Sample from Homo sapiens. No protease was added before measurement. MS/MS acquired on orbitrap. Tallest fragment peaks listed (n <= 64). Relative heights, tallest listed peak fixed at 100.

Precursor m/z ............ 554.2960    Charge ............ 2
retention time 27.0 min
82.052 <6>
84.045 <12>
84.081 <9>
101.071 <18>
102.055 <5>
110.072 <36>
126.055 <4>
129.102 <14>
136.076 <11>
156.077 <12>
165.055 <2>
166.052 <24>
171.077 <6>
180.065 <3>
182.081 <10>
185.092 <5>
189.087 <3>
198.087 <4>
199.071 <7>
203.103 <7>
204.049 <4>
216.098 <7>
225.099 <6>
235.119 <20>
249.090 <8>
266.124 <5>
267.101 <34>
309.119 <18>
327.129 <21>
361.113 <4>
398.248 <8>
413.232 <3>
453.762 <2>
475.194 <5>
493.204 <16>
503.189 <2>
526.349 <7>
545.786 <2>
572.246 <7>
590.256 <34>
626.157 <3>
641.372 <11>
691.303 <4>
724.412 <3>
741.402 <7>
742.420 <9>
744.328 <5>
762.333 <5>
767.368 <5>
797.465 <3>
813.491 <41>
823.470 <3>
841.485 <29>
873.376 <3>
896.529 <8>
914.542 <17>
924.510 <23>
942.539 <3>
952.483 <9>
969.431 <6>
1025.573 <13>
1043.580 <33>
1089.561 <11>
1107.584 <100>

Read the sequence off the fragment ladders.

The precursor sits at m/z 554.2960 with charge 2+, so the neutral mass is 1106.577 Da.

Reading from the N-terminal end, the b series starts at a proton (1.007):
b? 398.248: +397.241 = unidentified residues
b? 526.349: +128.101 = K
b? 641.372: +115.023 = D
b? 742.420: +101.048 = T
b? 841.485: +99.065 = V
b? 942.539: +101.054 = T
Last b ion to MH+ minus water: 147.04 = M(+15.99)

Partial sequence: [397.241 Da]KDTVTM[Oxidation].

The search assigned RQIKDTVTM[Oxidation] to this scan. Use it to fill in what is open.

RQI weighs 397.244, for the gap of 397.241.
Calculated mass 1106.575 Da; observed 1106.577 Da.

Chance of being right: 99%
Fragment matches: 84.045 Q-NH3 immonium | 84.081 K-NH3 immonium | 101.071 Q immonium | 102.055 y1-CH4SO | 166.052 y1 | 203.103 y2-CH4SO | 249.090 y2-H2O | 267.101 y2 | 398.248 b3 | 526.349 b4 | 545.786 prec-NH3++ | 641.372 b5 | 724.412 b6-H2O | 742.420 b6 | 813.491 a7 | 823.470 b7-H2O | 841.485 b7 | 914.542 a8 | 924.510 b8-H2O | 942.539 b8 | 1107.584 prec